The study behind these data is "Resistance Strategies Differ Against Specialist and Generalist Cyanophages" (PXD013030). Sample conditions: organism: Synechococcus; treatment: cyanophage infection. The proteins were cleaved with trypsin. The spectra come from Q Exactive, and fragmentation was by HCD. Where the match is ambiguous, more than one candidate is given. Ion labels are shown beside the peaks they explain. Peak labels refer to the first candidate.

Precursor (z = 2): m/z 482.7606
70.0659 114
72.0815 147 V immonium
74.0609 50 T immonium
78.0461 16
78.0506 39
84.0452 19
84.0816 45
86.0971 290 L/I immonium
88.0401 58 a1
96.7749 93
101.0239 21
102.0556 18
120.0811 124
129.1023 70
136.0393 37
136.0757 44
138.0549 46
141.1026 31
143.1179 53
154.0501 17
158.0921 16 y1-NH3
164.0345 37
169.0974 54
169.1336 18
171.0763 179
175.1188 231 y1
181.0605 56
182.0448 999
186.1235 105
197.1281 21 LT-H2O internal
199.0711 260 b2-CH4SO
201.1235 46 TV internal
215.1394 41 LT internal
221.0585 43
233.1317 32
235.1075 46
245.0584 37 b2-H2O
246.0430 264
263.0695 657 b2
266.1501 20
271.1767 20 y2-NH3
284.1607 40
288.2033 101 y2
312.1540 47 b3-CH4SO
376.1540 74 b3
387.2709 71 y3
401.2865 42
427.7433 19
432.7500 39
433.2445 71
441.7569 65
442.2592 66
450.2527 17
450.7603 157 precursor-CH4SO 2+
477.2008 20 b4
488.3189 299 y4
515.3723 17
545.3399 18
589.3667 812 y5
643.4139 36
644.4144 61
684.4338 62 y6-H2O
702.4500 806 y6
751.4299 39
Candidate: DM[Oxidation]LTTVLR [0.99]
Calculated monoisotopic mass: 963.5059 Da
Mass error: +0.8 ppm
Intensity explained: 58%
Cleavage: one end was not made by the enzyme
Order not fixed by the main ion series: D1-M2